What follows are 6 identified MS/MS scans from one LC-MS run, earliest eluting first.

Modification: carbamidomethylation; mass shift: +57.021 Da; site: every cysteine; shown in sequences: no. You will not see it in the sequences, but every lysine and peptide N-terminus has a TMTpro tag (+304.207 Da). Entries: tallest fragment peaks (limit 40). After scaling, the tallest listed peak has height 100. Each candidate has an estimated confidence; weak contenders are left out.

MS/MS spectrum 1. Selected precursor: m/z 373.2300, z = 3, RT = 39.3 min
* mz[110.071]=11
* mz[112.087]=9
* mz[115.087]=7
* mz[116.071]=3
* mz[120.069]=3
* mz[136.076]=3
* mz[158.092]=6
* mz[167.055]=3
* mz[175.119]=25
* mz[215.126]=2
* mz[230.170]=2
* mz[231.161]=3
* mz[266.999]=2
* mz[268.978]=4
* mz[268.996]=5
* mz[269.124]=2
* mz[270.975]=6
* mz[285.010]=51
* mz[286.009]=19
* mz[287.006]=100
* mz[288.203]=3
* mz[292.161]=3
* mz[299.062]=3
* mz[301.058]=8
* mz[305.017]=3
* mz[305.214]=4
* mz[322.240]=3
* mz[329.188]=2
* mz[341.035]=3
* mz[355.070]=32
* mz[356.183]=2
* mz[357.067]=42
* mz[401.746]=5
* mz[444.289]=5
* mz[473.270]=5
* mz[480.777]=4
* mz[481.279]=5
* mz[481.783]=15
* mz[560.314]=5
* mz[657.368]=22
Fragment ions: 175.119: y1, 657.368: y6, 112.087: imm R-NH3, 158.092: y1-NH3, 560.314: y5, 305.214: tag ion, 231.161: b1++, 288.203: y2, 329.188: y6++
Candidates:
1. RPGNTLR (98%)

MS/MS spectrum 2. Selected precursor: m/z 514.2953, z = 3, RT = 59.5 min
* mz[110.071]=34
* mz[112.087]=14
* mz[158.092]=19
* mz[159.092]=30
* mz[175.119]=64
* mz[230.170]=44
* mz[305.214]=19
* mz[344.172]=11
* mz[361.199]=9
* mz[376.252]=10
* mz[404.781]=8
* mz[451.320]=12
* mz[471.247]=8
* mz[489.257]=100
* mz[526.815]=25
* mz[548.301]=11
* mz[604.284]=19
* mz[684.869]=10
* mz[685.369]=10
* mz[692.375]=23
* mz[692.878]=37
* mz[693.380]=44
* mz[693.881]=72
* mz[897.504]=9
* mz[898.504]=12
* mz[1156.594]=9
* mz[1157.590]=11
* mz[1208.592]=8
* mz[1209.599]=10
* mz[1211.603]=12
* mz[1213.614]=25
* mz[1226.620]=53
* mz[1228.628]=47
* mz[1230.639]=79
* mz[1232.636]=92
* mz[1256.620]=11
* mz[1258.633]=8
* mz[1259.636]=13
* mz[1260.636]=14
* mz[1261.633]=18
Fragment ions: 489.257: y3, 175.119: y1, 159.092: imm W, 526.815: b4++, 158.092: y1-NH3, 305.214: tag ion, 604.284: y4, 112.087: imm R-NH3, 344.172: y2-NH3, 376.252: b1, 361.199: y2, 471.247: y3-H2O, 404.781: b2++
Candidates:
1. AKEDQWR (99%)

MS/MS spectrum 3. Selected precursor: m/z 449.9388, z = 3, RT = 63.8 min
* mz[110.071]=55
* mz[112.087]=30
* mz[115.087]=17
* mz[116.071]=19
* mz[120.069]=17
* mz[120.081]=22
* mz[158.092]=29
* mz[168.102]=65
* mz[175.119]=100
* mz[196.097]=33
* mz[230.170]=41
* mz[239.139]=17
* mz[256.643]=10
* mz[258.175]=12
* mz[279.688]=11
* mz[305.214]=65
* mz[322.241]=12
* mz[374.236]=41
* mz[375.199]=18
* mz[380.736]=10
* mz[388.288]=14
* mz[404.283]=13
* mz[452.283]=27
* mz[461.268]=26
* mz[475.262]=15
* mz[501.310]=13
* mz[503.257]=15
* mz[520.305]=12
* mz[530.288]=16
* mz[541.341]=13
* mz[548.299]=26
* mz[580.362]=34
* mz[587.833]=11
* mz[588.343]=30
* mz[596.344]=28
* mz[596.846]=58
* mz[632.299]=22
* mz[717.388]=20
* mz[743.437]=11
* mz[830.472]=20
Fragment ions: 175.119: y1, 305.214: tag ion, 588.343: y5, 112.087: imm R-NH3, 158.092: y1-NH3, 830.472: y7, 717.388: y6, 475.262: y4, 501.310: b2-NH3, 743.437: b4-NH3, 380.736: b4++
Candidates:
1. GRLELVNSR (99%)

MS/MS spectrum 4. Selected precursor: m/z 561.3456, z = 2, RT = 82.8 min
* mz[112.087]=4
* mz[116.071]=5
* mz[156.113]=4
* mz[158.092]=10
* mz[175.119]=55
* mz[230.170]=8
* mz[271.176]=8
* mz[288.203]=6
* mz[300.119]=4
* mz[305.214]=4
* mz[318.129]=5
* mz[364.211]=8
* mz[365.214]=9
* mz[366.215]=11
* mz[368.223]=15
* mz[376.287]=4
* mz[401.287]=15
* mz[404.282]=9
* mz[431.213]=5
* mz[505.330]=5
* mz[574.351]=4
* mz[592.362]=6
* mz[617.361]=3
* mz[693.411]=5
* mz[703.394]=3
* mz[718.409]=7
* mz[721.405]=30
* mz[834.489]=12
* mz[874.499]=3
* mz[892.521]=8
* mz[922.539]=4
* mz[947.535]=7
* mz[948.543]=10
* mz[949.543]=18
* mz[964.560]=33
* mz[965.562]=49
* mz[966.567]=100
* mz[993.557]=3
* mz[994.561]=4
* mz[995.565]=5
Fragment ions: 175.119: y1, 721.405: b4, 401.287: y3, 834.489: b5, 158.092: y1-NH3, 404.282: b1, 271.176: y2-NH3, 718.409: y6, 288.203: y2, 592.362: b3, 318.129: int. TSE, 693.411: a4, 431.213: int. TSEL, 505.330: b2, 305.214: tag ion, 112.087: imm R-NH3, 376.287: a1, 300.119: int. TSE-H2O, 574.351: b3-H2O, 703.394: b4-H2O, 617.361: y5
Candidates:
1. VTSELLR (99%)

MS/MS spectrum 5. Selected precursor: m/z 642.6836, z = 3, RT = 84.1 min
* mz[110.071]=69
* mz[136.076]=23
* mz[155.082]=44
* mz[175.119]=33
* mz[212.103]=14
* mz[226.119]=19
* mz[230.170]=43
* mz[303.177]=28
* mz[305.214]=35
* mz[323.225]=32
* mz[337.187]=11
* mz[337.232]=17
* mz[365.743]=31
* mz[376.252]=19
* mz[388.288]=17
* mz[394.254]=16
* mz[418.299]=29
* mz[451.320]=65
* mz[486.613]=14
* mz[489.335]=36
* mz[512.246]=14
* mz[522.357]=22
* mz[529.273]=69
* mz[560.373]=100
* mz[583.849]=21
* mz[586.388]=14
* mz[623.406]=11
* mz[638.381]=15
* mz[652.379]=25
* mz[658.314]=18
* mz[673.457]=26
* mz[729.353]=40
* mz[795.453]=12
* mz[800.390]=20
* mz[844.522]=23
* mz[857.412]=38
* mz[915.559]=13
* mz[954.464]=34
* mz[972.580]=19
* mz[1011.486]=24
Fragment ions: 560.373: b3, 529.273: y4, 155.082: int. GP, 729.353: y6, 857.412: y8, 489.335: b2, 305.214: tag ion, 954.464: y9, 175.119: y1, 418.299: b1, 303.177: y2, 673.457: b4, 1011.486: y10, 844.522: b7, 800.390: y7, 226.119: int. AGP, 972.580: b9, 658.314: y5, 212.103: int. GPG, 512.246: y4-NH3, 915.559: b8
Candidates:
1. LAALGGGAGPGAAEPEQR (99%)

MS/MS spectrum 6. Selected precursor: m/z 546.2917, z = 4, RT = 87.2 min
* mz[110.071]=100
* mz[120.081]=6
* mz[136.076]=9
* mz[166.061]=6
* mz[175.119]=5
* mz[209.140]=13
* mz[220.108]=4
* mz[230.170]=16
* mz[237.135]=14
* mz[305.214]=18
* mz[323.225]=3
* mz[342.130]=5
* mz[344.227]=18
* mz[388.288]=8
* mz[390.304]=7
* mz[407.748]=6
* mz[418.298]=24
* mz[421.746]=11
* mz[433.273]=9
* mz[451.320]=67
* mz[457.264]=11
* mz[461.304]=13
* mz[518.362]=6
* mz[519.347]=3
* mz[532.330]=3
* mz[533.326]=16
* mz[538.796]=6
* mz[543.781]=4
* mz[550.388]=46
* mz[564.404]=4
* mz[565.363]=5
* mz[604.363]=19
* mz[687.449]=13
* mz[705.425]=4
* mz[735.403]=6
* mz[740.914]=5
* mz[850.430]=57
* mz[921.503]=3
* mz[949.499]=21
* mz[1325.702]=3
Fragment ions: 110.071: imm H, 451.320: y1, 418.298: b1, 305.214: tag ion, 421.746: b4++, 457.264: b5++, 136.076: imm Y, 390.304: a1, 538.796: b6++, 565.363: y2, 342.130: int. PED, 705.425: b3, 519.347: b2
Candidates:
1. LTWHAYPEDAENK (99%)
Probable second peptide in the scan: IDAMDVHVK, charge 3, m/z 545.98; its peaks: 533.326: b2, 550.388: y2, 604.363: b3, 687.449: y3, 735.403: b4, 850.430: b5, 949.499: b6

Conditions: Sample source (organism): Homo sapiens. The study asks how a gain-of-function mutation in the ubiquitin ligase adaptor KLHL24 causes heart failure. It compares patient-derived induced pluripotent stem cell cardiomyocytes carrying the mutation with gene-repaired isogenic controls by TMT proteomics, and patient left ventricle tissue with control tissue by label-free proteomics. The enzyme used for digestion was trypsin. Acquisition details: instrument Orbitrap Exploris 480, fragmentation HCD.